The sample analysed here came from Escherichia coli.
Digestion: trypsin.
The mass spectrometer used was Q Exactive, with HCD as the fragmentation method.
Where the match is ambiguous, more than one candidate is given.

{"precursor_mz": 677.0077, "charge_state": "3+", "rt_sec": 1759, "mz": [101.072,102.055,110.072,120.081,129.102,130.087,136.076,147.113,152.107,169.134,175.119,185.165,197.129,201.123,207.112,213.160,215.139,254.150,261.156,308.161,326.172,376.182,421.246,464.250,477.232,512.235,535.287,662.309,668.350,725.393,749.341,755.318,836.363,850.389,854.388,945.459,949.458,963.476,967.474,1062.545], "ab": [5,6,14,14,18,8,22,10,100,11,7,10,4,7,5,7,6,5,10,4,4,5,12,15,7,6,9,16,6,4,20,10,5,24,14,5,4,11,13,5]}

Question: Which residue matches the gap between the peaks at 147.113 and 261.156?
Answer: Between the peaks lies a gap of 114.043, matching asparagine (N), for which the residue mass is 114.043.

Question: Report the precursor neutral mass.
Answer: It is 2028.001 Da, since (m/z − 1.00728) × 3 gives that value.

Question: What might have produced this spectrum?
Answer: ADEK[Crotonyl]GADVLVLTSGQTDNK
How sure: near certain, 99%
Not ruled out: none in contention

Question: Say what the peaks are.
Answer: y8 850.389; y7 749.341; y1-H2O 129.102; y6 662.309; b8 854.388; b9 967.474; y9 963.476; y1 147.113; y2 261.156; b7 755.318; y1-NH3 130.087; y4 477.232; imm E 102.055; b4 512.235; y10 1062.545; y3 376.182; y9-H2O 945.459; imm Q 101.072; b9-H2O 949.458

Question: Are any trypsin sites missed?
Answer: No missed sites.